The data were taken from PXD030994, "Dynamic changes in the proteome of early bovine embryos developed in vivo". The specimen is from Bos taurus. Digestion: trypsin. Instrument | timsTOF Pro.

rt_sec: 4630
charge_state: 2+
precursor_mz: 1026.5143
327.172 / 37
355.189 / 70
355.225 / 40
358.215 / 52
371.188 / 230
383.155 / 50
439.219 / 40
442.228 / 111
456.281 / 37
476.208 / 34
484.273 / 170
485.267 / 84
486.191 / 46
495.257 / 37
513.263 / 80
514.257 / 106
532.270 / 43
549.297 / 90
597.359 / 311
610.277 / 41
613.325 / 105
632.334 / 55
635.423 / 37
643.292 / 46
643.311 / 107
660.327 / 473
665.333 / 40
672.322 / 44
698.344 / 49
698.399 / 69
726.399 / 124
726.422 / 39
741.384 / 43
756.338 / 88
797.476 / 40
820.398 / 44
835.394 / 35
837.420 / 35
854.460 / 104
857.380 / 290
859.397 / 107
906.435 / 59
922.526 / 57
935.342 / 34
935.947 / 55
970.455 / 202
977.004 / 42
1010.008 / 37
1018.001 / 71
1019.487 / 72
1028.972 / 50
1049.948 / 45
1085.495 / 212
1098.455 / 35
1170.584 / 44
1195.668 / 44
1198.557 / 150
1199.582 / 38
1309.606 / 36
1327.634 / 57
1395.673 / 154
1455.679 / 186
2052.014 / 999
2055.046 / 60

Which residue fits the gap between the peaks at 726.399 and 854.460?
That is a gap of 128.061, so it matches glutamine (Q) (residue mass 128.059).

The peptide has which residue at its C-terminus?
Lysine, written K.

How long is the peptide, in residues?
Number of residues: 17.

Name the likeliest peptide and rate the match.
1. IQEIIEQLDITTSEYEK, high

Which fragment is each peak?
439.219 = y3, 756.338 = y6, 857.380 = y7, 970.455 = y8, 1085.495 = y9, 1455.679 = y12, 371.188 = b3, 484.273 = b4, 597.359 = b5, 726.399 = b6, 854.460 = b7, 1195.668 = b10, 1309.606 = y11-NH3, 837.420 = b7-NH3, 456.281 = a4, 1018.001 = precursor-NH3²⁺

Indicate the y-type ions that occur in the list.
y3, y6, y7, y8, y9 and y12.